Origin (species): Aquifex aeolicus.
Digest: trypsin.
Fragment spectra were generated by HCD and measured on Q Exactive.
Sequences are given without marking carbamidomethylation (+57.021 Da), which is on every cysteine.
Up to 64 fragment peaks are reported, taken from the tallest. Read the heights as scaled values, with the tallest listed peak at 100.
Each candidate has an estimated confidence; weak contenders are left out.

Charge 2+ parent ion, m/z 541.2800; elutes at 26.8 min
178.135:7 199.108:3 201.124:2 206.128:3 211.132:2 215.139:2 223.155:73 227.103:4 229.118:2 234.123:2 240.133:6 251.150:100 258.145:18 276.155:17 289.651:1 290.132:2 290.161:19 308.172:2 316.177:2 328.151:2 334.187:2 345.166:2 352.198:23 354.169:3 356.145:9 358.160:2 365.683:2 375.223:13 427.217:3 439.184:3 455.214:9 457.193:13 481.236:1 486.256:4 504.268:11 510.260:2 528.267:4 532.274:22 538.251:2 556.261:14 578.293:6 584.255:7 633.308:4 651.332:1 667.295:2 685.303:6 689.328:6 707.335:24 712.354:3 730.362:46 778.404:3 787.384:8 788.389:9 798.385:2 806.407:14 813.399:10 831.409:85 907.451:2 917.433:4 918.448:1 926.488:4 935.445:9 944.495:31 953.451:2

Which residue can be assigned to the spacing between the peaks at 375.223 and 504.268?
The gap comes to 129.045. The residue that fits is glutamate (E), residue mass 129.043.

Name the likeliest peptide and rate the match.
  HLTPEEVEK	confident, 99%

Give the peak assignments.
199.108 -> internal-TP, 201.124 -> internal-EV-CO, 215.139 -> internal-LT, 223.155 -> a2, 227.103 -> internal-PE, 229.118 -> internal-EV, 251.150 -> b2, 258.145 -> y2-H2O, 276.155 -> y2, 289.651 -> b5++, 328.151 -> internal-TPE, 334.187 -> b3-H2O, 345.166 -> b6-H2O++, 352.198 -> b3, 354.169 -> b6++, 356.145 -> internal-PEE, 358.160 -> internal-EEV, 365.683 -> y6++, 375.223 -> y3, 455.214 -> internal-PEEV, 457.193 -> internal-TPEE, 486.256 -> y4-H2O, 504.268 -> y4, 532.274 -> precursor-H2O++, 578.293 -> b5, 584.255 -> internal-PEEVE, 633.308 -> y5, 689.328 -> b6-H2O, 707.335 -> b6, 712.354 -> y6-H2O, 730.362 -> y6, 778.404 -> a7, 788.389 -> b7-H2O, 806.407 -> b7, 813.399 -> y7-H2O, 831.409 -> y7, 907.451 -> a8, 917.433 -> b8-H2O, 926.488 -> y8-H2O, 935.445 -> b8, 944.495 -> y8

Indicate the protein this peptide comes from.
Glutamate--tRNA ligase (gltX, O67271), residues 127 to 135.

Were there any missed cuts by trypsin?
Missed cleavages: none.